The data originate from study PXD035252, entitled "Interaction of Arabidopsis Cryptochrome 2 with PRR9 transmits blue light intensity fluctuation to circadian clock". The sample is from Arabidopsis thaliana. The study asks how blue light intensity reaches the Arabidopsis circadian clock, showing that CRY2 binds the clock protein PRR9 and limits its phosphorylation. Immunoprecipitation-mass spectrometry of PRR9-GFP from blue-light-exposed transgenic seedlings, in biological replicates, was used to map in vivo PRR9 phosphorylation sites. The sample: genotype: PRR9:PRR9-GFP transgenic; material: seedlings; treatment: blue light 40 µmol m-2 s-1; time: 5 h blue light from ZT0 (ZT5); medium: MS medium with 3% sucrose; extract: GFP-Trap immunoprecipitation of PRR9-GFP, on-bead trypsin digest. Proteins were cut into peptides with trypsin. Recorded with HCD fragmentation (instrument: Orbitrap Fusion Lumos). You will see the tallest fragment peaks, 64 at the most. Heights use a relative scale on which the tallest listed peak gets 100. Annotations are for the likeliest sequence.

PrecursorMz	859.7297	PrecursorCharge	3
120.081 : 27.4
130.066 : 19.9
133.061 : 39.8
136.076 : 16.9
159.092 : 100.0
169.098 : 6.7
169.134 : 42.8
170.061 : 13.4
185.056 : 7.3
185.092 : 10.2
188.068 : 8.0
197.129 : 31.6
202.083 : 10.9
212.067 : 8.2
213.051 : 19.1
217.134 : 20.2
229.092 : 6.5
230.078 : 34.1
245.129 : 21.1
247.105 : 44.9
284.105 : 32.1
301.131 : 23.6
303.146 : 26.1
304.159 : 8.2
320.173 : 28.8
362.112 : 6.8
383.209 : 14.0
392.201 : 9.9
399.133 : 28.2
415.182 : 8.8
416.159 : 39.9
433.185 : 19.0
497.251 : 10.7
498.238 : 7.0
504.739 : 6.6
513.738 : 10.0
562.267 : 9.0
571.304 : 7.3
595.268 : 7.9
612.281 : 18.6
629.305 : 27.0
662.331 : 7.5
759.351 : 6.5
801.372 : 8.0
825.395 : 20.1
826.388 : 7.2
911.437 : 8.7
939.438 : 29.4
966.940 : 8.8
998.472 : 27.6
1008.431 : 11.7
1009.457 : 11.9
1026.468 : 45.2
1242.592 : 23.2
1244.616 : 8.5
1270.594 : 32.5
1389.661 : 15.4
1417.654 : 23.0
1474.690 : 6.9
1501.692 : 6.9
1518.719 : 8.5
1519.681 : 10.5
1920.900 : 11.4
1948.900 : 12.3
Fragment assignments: immonium F at 120.08, y1 at 133.06, immonium Y at 136.08, immonium W at 159.09, PA internal at 169.10, PV-CO internal at 169.13, SP internal at 185.09, PV internal at 197.13, NS internal at 202.08, PF-CO internal at 217.13, y2-H2O at 229.09, y2-NH3 at 230.08, PF internal at 245.13, y2 at 247.11, WN internal at 301.13, b2-NH3 at 303.15, b2 at 320.17, PVW internal at 383.21, PFF internal at 392.20, y3-NH3 at 416.16, y3 at 433.19, PVWN internal at 497.25, b9-H2O++ at 504.74, b9++ at 513.74, b10++ at 562.27, y5-NH3 at 612.28, y5 at 629.31, b6 at 662.33, b14-H2O++ at 801.37, b7 at 825.40, y8-H2O at 826.39, a8 at 911.44, b8 at 939.44, a9 at 998.47, b9-NH3 at 1009.46, b9 at 1026.47, a11 at 1242.59, b11 at 1270.59, a12 at 1389.66, b12 at 1417.65, b13-NH3 at 1501.69, b13 at 1518.72, a18 at 1920.90, b18 at 1948.90
Top hit: YRPASSYNSPFFTTNSGAPVWNN - near certain, 99%
Modifications: none | Monoisotopic mass: 2576.1721 Da | Explained intensity: 80% | Backbone bonds with an ion: 13 of 22 | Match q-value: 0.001 | Observed mass: 2576.167 Da | Order taken from the database: Y1-R2, P3-S6, T14-A18, P19-V20